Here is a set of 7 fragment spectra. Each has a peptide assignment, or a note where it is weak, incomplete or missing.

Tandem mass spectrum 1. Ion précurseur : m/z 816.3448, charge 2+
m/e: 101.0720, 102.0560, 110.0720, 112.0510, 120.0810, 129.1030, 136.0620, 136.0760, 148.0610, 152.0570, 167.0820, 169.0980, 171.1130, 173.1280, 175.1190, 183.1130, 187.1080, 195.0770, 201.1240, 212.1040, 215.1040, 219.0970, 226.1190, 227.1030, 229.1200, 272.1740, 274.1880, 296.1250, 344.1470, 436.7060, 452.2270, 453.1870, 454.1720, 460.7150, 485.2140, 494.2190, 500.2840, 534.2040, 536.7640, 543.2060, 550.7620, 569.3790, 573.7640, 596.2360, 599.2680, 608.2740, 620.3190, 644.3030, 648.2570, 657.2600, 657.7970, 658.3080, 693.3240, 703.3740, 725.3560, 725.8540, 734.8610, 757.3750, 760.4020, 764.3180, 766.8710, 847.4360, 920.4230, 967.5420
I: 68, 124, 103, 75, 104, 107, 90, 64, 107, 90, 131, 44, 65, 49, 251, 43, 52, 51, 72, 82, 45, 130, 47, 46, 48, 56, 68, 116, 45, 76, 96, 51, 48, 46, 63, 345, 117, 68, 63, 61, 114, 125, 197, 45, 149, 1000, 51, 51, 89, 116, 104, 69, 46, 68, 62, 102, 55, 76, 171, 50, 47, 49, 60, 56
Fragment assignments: nothing assigned
Interpretation: none found
Measured neutral mass: 1630.675 Da

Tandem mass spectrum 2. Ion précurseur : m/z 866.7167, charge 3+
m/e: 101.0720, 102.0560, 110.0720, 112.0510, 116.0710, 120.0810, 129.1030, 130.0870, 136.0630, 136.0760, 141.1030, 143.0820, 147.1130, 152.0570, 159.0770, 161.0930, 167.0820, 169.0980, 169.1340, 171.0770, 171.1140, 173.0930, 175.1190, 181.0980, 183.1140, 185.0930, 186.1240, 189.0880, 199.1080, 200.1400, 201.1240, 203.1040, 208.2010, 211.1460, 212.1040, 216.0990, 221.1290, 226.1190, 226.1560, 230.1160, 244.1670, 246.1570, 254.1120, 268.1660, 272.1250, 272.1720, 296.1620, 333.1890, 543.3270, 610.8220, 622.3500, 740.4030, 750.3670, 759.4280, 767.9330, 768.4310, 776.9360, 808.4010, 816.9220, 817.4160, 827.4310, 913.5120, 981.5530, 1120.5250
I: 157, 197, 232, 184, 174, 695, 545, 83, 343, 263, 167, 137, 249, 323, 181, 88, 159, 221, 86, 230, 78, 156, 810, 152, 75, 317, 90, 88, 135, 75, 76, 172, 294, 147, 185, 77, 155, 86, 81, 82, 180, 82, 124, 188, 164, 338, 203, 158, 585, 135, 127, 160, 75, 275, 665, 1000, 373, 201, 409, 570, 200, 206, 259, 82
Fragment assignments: nothing assigned
Interpretation: unidentified
Measured neutral mass: 2597.128 Da

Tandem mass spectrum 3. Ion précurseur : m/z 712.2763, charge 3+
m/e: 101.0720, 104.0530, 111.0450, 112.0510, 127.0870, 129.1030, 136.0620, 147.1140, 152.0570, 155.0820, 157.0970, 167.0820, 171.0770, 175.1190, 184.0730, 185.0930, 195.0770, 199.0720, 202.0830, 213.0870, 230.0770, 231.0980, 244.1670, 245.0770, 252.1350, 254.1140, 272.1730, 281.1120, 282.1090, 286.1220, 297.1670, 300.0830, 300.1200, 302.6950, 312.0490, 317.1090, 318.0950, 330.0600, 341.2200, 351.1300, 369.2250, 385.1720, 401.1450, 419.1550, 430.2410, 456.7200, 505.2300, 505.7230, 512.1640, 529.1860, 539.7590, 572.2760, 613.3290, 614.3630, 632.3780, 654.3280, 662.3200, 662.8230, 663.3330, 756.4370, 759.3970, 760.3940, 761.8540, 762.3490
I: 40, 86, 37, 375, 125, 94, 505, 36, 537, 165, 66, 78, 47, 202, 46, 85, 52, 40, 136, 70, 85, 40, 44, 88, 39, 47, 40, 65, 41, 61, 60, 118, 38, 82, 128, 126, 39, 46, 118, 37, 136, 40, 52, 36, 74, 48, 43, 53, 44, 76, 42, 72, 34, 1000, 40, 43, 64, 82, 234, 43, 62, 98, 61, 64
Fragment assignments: nothing assigned
Interpretation: not identified
Measured neutral mass: 2133.807 Da

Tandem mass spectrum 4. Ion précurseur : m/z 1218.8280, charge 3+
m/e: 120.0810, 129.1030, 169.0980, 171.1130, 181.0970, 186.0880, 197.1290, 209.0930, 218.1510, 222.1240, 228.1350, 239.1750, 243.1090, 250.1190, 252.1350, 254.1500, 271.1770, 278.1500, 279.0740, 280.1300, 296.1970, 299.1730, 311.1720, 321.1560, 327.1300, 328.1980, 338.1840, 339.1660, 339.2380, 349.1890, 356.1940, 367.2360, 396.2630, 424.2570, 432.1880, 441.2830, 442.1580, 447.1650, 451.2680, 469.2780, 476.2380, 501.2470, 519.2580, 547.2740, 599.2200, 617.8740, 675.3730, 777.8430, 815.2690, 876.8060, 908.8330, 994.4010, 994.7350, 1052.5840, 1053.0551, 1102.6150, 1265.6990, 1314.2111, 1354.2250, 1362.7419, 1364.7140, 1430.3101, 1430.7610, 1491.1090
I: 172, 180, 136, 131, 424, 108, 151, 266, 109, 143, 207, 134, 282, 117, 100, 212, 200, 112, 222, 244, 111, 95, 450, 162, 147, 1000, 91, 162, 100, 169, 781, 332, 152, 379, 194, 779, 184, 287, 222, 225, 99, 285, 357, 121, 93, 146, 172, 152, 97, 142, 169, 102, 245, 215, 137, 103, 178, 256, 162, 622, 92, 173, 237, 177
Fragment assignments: nothing assigned
Interpretation: not identified
Measured neutral mass: 3653.462 Da

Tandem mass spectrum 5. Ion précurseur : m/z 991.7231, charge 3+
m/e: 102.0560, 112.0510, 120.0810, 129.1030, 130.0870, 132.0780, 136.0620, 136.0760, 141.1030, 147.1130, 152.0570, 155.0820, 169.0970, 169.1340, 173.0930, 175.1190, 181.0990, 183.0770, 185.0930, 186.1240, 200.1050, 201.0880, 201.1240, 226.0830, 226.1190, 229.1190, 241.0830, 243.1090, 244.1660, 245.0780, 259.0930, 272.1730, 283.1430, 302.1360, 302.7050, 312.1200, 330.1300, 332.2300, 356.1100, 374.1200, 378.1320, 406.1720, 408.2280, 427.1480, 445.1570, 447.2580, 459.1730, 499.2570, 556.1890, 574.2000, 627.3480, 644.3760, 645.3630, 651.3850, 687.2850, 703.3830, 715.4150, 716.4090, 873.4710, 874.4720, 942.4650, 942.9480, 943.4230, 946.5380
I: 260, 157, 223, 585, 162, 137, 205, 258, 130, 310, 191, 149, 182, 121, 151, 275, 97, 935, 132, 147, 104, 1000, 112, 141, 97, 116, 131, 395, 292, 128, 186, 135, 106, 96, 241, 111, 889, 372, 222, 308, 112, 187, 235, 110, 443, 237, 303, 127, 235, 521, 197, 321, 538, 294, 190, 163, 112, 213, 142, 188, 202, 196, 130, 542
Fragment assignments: nothing assigned
Interpretation: not identified
Measured neutral mass: 2972.147 Da

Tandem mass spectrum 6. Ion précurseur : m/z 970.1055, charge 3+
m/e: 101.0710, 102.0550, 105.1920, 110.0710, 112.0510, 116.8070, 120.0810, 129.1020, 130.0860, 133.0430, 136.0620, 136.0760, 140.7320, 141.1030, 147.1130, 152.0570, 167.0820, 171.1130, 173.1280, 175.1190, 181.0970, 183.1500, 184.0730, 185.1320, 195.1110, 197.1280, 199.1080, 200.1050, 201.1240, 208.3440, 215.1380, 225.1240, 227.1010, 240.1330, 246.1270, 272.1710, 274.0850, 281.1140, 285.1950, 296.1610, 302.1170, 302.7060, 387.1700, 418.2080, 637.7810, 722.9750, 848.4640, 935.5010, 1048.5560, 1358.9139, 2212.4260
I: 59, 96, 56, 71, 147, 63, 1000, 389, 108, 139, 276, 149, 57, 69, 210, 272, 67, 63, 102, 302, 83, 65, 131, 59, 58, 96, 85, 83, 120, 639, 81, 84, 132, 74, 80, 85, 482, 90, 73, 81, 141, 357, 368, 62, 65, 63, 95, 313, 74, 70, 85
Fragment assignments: nothing assigned
Interpretation: unidentified
Measured neutral mass: 2907.295 Da

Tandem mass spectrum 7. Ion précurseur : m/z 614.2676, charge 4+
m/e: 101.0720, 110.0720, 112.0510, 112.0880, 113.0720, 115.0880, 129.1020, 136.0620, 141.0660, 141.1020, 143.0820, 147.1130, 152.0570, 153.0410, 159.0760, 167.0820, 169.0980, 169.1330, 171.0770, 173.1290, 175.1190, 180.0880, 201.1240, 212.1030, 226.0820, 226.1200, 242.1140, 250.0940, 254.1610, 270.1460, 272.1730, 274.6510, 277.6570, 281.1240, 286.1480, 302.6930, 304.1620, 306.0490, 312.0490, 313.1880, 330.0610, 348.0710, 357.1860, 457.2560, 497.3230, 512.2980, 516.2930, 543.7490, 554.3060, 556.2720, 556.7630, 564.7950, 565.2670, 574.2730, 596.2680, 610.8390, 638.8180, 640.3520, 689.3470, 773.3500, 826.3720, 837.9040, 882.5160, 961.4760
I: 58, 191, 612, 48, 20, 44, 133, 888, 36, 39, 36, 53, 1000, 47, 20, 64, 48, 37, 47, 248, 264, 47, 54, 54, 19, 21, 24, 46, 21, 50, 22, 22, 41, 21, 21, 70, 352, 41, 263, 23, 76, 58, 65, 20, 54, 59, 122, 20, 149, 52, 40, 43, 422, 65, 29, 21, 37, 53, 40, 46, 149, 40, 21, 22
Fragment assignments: nothing assigned
Interpretation: none found
Measured neutral mass: 2453.041 Da

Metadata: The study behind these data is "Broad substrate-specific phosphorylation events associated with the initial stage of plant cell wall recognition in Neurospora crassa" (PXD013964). Origin (species): Neurospora crassa. Protein digestion was performed with trypsin. Instrument = Q Exactive.